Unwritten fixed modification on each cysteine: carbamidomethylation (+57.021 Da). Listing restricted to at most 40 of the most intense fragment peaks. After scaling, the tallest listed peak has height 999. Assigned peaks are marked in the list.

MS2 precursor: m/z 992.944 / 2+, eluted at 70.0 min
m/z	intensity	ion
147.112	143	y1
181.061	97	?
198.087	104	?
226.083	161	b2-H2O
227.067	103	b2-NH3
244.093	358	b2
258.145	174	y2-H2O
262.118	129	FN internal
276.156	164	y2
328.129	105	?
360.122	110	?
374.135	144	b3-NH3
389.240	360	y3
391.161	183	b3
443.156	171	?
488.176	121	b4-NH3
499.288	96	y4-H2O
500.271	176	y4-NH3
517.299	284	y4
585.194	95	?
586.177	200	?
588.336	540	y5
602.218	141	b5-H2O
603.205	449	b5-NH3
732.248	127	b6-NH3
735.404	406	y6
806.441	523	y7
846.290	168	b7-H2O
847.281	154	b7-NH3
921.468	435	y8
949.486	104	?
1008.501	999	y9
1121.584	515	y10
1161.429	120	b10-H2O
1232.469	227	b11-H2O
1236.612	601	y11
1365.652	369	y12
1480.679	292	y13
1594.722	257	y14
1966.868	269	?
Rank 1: QDFNDEDLSDAFAQLEK
Estimated confidence: 0.99
Alternative assignments: none
Modifications: none
Formula: C85H125N21O34
Calculated mass: 1983.8698 Da
Intensity explained: 88%
Bond coverage: 15 of 16
Precursor neutral mass: 1983.873 Da

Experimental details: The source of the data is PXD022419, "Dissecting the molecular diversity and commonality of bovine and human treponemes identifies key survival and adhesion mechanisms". Sample details: organism: Treponema phagedenis; material: cell pellet. The proteins underwent trypsin digestion. Acquired on Q Exactive.